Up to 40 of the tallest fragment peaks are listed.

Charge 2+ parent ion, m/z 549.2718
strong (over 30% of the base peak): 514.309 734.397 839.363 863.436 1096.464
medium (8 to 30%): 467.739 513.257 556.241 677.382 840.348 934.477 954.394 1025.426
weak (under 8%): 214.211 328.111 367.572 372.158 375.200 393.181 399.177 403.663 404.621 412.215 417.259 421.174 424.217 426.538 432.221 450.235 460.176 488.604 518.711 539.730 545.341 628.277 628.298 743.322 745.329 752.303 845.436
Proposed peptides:
* YAEGYPGK[+57.0215]R | medium, 70%
* something unlisted | very low, 30%
Ions assigned: y4 at 514.309, y6 at 734.397, y7 at 863.436, y8 at 934.477, y5 at 677.382, y8^2+ at 467.739, y3 at 417.259, y7-H2O at 845.436, b4 at 421.174, a4 at 393.181, y7^2+ at 432.221

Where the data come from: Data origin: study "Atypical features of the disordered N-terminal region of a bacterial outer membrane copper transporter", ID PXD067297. Species sampled: Caulobacter vibrioides NA1000. Recorded for this sample: strain: NA1000; medium: PYE. Proteins were subjected to digestion with trypsin. The experiment used timsTOF Pro as its mass spectrometer.